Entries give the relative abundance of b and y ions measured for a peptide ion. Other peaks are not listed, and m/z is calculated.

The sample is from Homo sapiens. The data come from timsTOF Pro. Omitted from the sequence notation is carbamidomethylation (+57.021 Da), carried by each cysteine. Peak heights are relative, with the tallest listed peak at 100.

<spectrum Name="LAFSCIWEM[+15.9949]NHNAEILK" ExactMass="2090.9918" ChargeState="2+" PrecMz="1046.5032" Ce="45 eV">
<peaks>
<ion MZ="373.281" h="54" assignment="y3"/>
<ion MZ="573.361" h="63" assignment="y5"/>
<ion MZ="824.462" h="28" assignment="y7"/>
<ion MZ="938.505" h="29" assignment="y8"/>
<ion MZ="1085.541" h="100" assignment="y9"/>
<ion MZ="1214.583" h="60" assignment="y10"/>
<ion MZ="1400.663" h="14" assignment="y11"/>
<ion MZ="1513.747" h="30" assignment="y12"/>
</peaks>
</spectrum>

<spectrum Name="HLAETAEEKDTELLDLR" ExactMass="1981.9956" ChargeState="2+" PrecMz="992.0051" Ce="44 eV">
<peaks>
<ion MZ="251.150" h="69" assignment="b2"/>
<ion MZ="288.203" h="100" assignment="y2"/>
<ion MZ="322.187" h="60" assignment="b3"/>
<ion MZ="403.230" h="32" assignment="y3"/>
<ion MZ="451.230" h="61" assignment="b4"/>
<ion MZ="516.314" h="23" assignment="y4"/>
<ion MZ="552.278" h="25" assignment="b5"/>
<ion MZ="623.315" h="57" assignment="b6"/>
<ion MZ="629.398" h="27" assignment="y5"/>
<ion MZ="752.357" h="54" assignment="b7"/>
<ion MZ="859.488" h="22" assignment="y7"/>
<ion MZ="881.400" h="39" assignment="b8"/>
<ion MZ="974.515" h="41" assignment="y8"/>
<ion MZ="1009.495" h="43" assignment="b9"/>
<ion MZ="1102.610" h="83" assignment="y9"/>
<ion MZ="1124.522" h="58" assignment="b10"/>
<ion MZ="1354.612" h="52" assignment="b12"/>
<ion MZ="1360.695" h="43" assignment="y11"/>
<ion MZ="1431.733" h="29" assignment="y12"/>
<ion MZ="1532.780" h="10" assignment="y13"/>
<ion MZ="1695.807" h="11" assignment="b15"/>
</peaks>
</spectrum>

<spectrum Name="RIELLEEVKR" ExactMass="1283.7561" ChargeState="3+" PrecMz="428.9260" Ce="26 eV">
<peaks>
<ion MZ="270.192" h="13" assignment="b2"/>
<ion MZ="303.214" h="19" assignment="y2"/>
<ion MZ="330.687" h="14" assignment="y5(2+)"/>
<ion MZ="399.235" h="93" assignment="b3"/>
<ion MZ="402.282" h="45" assignment="y3"/>
<ion MZ="512.319" h="100" assignment="b4"/>
<ion MZ="531.325" h="38" assignment="y4"/>
<ion MZ="625.403" h="52" assignment="b5"/>
<ion MZ="660.367" h="53" assignment="y5"/>
<ion MZ="754.446" h="9" assignment="b6"/>
<ion MZ="773.452" h="11" assignment="y6"/>
<ion MZ="883.488" h="5" assignment="b7"/>
</peaks>
</spectrum>

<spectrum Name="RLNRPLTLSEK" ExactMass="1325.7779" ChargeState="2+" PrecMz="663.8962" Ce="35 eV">
<peaks>
<ion MZ="363.187" h="65" assignment="y3"/>
<ion MZ="384.235" h="46" assignment="b3"/>
<ion MZ="476.271" h="73" assignment="y4"/>
<ion MZ="540.336" h="53" assignment="b4"/>
<ion MZ="577.319" h="47" assignment="y5"/>
<ion MZ="690.403" h="100" assignment="y6"/>
<ion MZ="750.473" h="75" assignment="b6"/>
<ion MZ="787.456" h="51" assignment="y7"/>
<ion MZ="1057.600" h="53" assignment="y9"/>
</peaks>
</spectrum>

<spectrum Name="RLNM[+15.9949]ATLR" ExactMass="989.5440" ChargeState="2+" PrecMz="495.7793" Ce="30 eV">
<peaks>
<ion MZ="270.192" h="87" assignment="b2"/>
<ion MZ="288.203" h="79" assignment="y2"/>
<ion MZ="384.235" h="60" assignment="b3"/>
<ion MZ="389.251" h="54" assignment="y3"/>
<ion MZ="460.288" h="100" assignment="y4"/>
<ion MZ="531.271" h="45" assignment="b4"/>
<ion MZ="602.308" h="51" assignment="b5"/>
<ion MZ="607.323" h="71" assignment="y5"/>
<ion MZ="703.356" h="74" assignment="b6"/>
<ion MZ="721.366" h="87" assignment="y6"/>
<ion MZ="816.440" h="49" assignment="b7"/>
<ion MZ="834.450" h="56" assignment="y7"/>
</peaks>
</spectrum>

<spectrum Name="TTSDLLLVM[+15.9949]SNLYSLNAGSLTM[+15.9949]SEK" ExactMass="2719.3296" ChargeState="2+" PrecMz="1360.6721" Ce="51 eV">
<peaks>
<ion MZ="276.155" h="81" assignment="y2"/>
<ion MZ="363.187" h="83" assignment="y3"/>
<ion MZ="510.223" h="45" assignment="y4"/>
<ion MZ="518.246" h="63" assignment="b5"/>
<ion MZ="611.271" h="35" assignment="y5"/>
<ion MZ="631.330" h="45" assignment="b6"/>
<ion MZ="724.355" h="29" assignment="y6"/>
<ion MZ="744.414" h="100" assignment="b7"/>
<ion MZ="811.387" h="55" assignment="y7"/>
<ion MZ="843.482" h="52" assignment="b8"/>
<ion MZ="868.408" h="69" assignment="y8"/>
<ion MZ="939.445" h="47" assignment="y9"/>
<ion MZ="990.518" h="30" assignment="b9"/>
<ion MZ="1053.488" h="10" assignment="y10"/>
<ion MZ="1077.550" h="9" assignment="b10"/>
<ion MZ="1166.572" h="10" assignment="y11"/>
<ion MZ="1253.604" h="24" assignment="y12"/>
<ion MZ="1304.677" h="10" assignment="b12"/>
<ion MZ="1467.740" h="11" assignment="b13"/>
</peaks>
</spectrum>

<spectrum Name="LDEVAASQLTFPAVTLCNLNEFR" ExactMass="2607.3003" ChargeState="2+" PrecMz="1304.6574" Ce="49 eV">
<peaks>
<ion MZ="322.187" h="12" assignment="y2"/>
<ion MZ="528.266" h="27" assignment="b5"/>
<ion MZ="565.273" h="26" assignment="y4"/>
<ion MZ="599.304" h="31" assignment="b6"/>
<ion MZ="678.357" h="93" assignment="y5"/>
<ion MZ="686.336" h="49" assignment="b7"/>
<ion MZ="814.394" h="100" assignment="b8"/>
<ion MZ="927.478" h="36" assignment="b9"/>
<ion MZ="952.431" h="49" assignment="y7"/>
<ion MZ="1028.526" h="46" assignment="b10"/>
<ion MZ="1065.515" h="28" assignment="y8"/>
<ion MZ="1166.562" h="36" assignment="y9"/>
<ion MZ="1175.594" h="54" assignment="b11"/>
<ion MZ="1433.721" h="48" assignment="y12"/>
<ion MZ="1442.753" h="49" assignment="b14"/>
<ion MZ="1580.789" h="54" assignment="y13"/>
</peaks>
</spectrum>

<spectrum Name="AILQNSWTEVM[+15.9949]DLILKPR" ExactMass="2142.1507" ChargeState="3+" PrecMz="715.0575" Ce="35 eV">
<peaks>
<ion MZ="272.172" h="47" assignment="y2"/>
<ion MZ="298.213" h="35" assignment="b3"/>
<ion MZ="313.721" h="51" assignment="y5(2+)"/>
<ion MZ="370.263" h="47" assignment="y6(2+)"/>
<ion MZ="400.267" h="49" assignment="y3"/>
<ion MZ="426.271" h="57" assignment="b4"/>
<ion MZ="501.294" h="33" assignment="y8(2+)"/>
<ion MZ="513.351" h="35" assignment="y4"/>
<ion MZ="540.314" h="22" assignment="b5"/>
<ion MZ="550.828" h="44" assignment="y9(2+)"/>
<ion MZ="615.350" h="33" assignment="y10(2+)"/>
<ion MZ="626.435" h="41" assignment="y5"/>
<ion MZ="627.346" h="5" assignment="b6"/>
<ion MZ="665.874" h="33" assignment="y11(2+)"/>
<ion MZ="739.519" h="46" assignment="y6"/>
<ion MZ="758.913" h="29" assignment="y12(2+)"/>
<ion MZ="802.429" h="33" assignment="y13(2+)"/>
<ion MZ="813.425" h="11" assignment="b7"/>
<ion MZ="854.546" h="18" assignment="y7"/>
<ion MZ="859.451" h="100" assignment="y14(2+)"/>
<ion MZ="923.480" h="68" assignment="y15(2+)"/>
<ion MZ="980.022" h="24" assignment="y16(2+)"/>
<ion MZ="1001.581" h="25" assignment="y8"/>
<ion MZ="1043.516" h="11" assignment="b9"/>
<ion MZ="1100.650" h="19" assignment="y9"/>
<ion MZ="1142.584" h="24" assignment="b10"/>
<ion MZ="1229.692" h="25" assignment="y10"/>
<ion MZ="1330.740" h="15" assignment="y11"/>
</peaks>
</spectrum>

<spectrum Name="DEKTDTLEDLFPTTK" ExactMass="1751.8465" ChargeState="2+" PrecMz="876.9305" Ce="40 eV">
<peaks>
<ion MZ="373.172" h="76" assignment="b3"/>
<ion MZ="446.261" h="100" assignment="y4"/>
<ion MZ="474.219" h="58" assignment="b4"/>
<ion MZ="589.246" h="80" assignment="b5"/>
<ion MZ="593.329" h="72" assignment="y5"/>
<ion MZ="690.294" h="63" assignment="b6"/>
<ion MZ="706.413" h="44" assignment="y6"/>
<ion MZ="803.378" h="27" assignment="b7"/>
<ion MZ="821.440" h="34" assignment="y7"/>
<ion MZ="932.421" h="58" assignment="b8"/>
<ion MZ="950.483" h="47" assignment="y8"/>
<ion MZ="1063.567" h="52" assignment="y9"/>
<ion MZ="1160.532" h="23" assignment="b10"/>
<ion MZ="1164.615" h="44" assignment="y10"/>
<ion MZ="1279.642" h="13" assignment="y11"/>
<ion MZ="1307.600" h="46" assignment="b11"/>
<ion MZ="1380.689" h="22" assignment="y12"/>
<ion MZ="1508.784" h="11" assignment="y13"/>
</peaks>
</spectrum>

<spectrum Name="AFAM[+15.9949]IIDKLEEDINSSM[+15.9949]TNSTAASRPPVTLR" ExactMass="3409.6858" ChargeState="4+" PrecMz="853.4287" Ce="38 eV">
<peaks>
<ion MZ="219.113" h="29" assignment="b2"/>
<ion MZ="290.150" h="34" assignment="b3"/>
<ion MZ="437.185" h="26" assignment="b4"/>
<ion MZ="488.319" h="7" assignment="y4"/>
<ion MZ="498.801" h="22" assignment="y9(2+)"/>
<ion MZ="510.283" h="29" assignment="b9(2+)"/>
<ion MZ="534.320" h="24" assignment="y10(2+)"/>
<ion MZ="550.269" h="20" assignment="b5"/>
<ion MZ="574.805" h="31" assignment="b10(2+)"/>
<ion MZ="584.844" h="19" assignment="y11(2+)"/>
<ion MZ="585.372" h="8" assignment="y5"/>
<ion MZ="628.359" h="31" assignment="y12(2+)"/>
<ion MZ="639.326" h="53" assignment="b11(2+)"/>
<ion MZ="663.353" h="22" assignment="b6"/>
<ion MZ="682.425" h="8" assignment="y6"/>
<ion MZ="685.381" h="26" assignment="y13(2+)"/>
<ion MZ="696.839" h="44" assignment="b12(2+)"/>
<ion MZ="735.905" h="20" assignment="y14(2+)"/>
<ion MZ="753.381" h="25" assignment="b13(2+)"/>
<ion MZ="778.380" h="17" assignment="b7"/>
<ion MZ="809.422" h="28" assignment="y15(2+)"/>
<ion MZ="852.939" h="100" assignment="y16(2+)"/>
<ion MZ="853.919" h="31" assignment="b15(2+)"/>
<ion MZ="896.455" h="52" assignment="y17(2+)"/>
<ion MZ="897.435" h="26" assignment="b16(2+)"/>
<ion MZ="906.475" h="4" assignment="b8"/>
<ion MZ="953.476" h="50" assignment="y18(2+)"/>
<ion MZ="1010.018" h="21" assignment="y19(2+)"/>
<ion MZ="1019.559" h="12" assignment="b9"/>
<ion MZ="1067.531" h="19" assignment="y20(2+)"/>
<ion MZ="1132.053" h="21" assignment="y21(2+)"/>
<ion MZ="1148.602" h="13" assignment="b10"/>
<ion MZ="1196.574" h="38" assignment="y22(2+)"/>
<ion MZ="1253.116" h="12" assignment="y23(2+)"/>
<ion MZ="1277.645" h="5" assignment="b11"/>
<ion MZ="1392.672" h="11" assignment="b12"/>
<ion MZ="1505.756" h="7" assignment="b13"/>
<ion MZ="1619.799" h="14" assignment="b14"/>
</peaks>
</spectrum>

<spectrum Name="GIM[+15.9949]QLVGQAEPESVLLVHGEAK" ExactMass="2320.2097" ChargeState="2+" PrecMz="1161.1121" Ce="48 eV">
<peaks>
<ion MZ="318.148" h="100" assignment="b3"/>
<ion MZ="347.193" h="42" assignment="y3"/>
<ion MZ="404.214" h="58" assignment="y4"/>
<ion MZ="446.207" h="60" assignment="b4"/>
<ion MZ="541.273" h="89" assignment="y5"/>
<ion MZ="559.291" h="22" assignment="b5"/>
<ion MZ="640.341" h="40" assignment="y6"/>
<ion MZ="658.359" h="86" assignment="b6"/>
<ion MZ="715.381" h="90" assignment="b7"/>
<ion MZ="753.425" h="9" assignment="y7"/>
<ion MZ="843.439" h="49" assignment="b8"/>
<ion MZ="866.509" h="60" assignment="y8"/>
<ion MZ="914.476" h="9" assignment="b9"/>
<ion MZ="1043.519" h="10" assignment="b10"/>
<ion MZ="1052.610" h="58" assignment="y10"/>
<ion MZ="1269.614" h="42" assignment="b12"/>
<ion MZ="1278.705" h="49" assignment="y12"/>
<ion MZ="1356.646" h="22" assignment="b13"/>
<ion MZ="1407.748" h="19" assignment="y13"/>
<ion MZ="1478.785" h="28" assignment="y14"/>
<ion MZ="1663.865" h="50" assignment="y16"/>
<ion MZ="1681.883" h="9" assignment="b16"/>
</peaks>
</spectrum>

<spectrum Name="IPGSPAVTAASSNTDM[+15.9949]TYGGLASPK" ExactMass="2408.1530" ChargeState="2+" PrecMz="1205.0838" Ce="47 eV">
<peaks>
<ion MZ="244.166" h="73" assignment="y2"/>
<ion MZ="268.166" h="66" assignment="b3"/>
<ion MZ="331.198" h="55" assignment="y3"/>
<ion MZ="355.198" h="75" assignment="b4"/>
<ion MZ="402.235" h="45" assignment="y4"/>
<ion MZ="515.319" h="64" assignment="y5"/>
<ion MZ="523.287" h="42" assignment="b6"/>
<ion MZ="572.340" h="100" assignment="y6"/>
<ion MZ="622.356" h="100" assignment="b7"/>
<ion MZ="629.362" h="24" assignment="y7"/>
<ion MZ="723.404" h="27" assignment="b8"/>
<ion MZ="794.441" h="36" assignment="b9"/>
<ion MZ="865.478" h="42" assignment="b10"/>
<ion MZ="952.510" h="11" assignment="b11"/>
<ion MZ="1039.542" h="44" assignment="b12"/>
<ion MZ="1040.508" h="53" assignment="y10"/>
<ion MZ="1153.585" h="70" assignment="b13"/>
<ion MZ="1369.659" h="33" assignment="b15"/>
<ion MZ="1457.658" h="23" assignment="y14"/>
</peaks>
</spectrum>